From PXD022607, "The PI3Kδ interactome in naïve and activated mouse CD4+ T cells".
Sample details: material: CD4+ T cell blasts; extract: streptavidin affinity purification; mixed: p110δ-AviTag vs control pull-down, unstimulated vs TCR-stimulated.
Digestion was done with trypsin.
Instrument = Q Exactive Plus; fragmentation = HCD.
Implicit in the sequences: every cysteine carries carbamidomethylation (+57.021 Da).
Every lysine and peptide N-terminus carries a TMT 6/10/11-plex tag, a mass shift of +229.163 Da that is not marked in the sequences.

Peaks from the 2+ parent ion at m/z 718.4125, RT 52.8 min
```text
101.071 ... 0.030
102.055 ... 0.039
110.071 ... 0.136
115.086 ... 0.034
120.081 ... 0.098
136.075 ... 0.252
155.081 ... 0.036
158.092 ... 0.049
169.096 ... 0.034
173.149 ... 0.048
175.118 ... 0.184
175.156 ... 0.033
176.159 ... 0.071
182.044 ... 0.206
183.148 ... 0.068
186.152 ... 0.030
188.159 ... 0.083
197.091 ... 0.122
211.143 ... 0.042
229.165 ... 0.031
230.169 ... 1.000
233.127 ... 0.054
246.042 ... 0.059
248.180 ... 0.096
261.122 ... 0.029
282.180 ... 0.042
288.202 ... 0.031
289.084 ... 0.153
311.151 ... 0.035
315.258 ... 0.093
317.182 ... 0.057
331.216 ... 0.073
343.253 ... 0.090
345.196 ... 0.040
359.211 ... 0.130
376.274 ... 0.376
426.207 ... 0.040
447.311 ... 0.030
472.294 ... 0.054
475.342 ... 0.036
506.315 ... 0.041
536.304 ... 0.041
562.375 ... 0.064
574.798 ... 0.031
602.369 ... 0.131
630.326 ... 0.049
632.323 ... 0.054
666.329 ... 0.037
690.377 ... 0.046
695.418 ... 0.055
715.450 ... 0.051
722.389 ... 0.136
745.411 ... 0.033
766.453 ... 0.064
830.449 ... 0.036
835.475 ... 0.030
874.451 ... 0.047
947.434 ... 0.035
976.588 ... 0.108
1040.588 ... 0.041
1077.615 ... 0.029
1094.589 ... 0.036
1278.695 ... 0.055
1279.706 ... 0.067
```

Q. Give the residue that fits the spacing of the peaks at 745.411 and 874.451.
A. With a residue mass of 129.043, glutamate (E) matches the gap of 129.040.

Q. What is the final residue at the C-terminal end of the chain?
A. Lysine (K).

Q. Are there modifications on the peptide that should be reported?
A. No reportable modification.

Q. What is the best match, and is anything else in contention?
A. ELCLESVK
Probability: 99%

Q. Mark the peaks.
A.
imm. E 102.055
tag ion 230.169
a1 331.216
b1 359.211
y1 376.274
b2 472.294
y2 475.342
y3 562.375
b3 632.323
b4 745.411
b5 874.451
y7 1077.615

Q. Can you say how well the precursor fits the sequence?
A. The mass error is -3.7 ppm, as the calculated m/z is 718.4152.

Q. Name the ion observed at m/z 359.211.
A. mz=359.211; ion=b1; description=the first residue (E), charge 1+

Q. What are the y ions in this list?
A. y1, y2, y3 and y7.

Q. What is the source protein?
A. Breast cancer metastasis-suppressor 1-like protein (Brms1l, Q3U1T3), residues 125 to 132.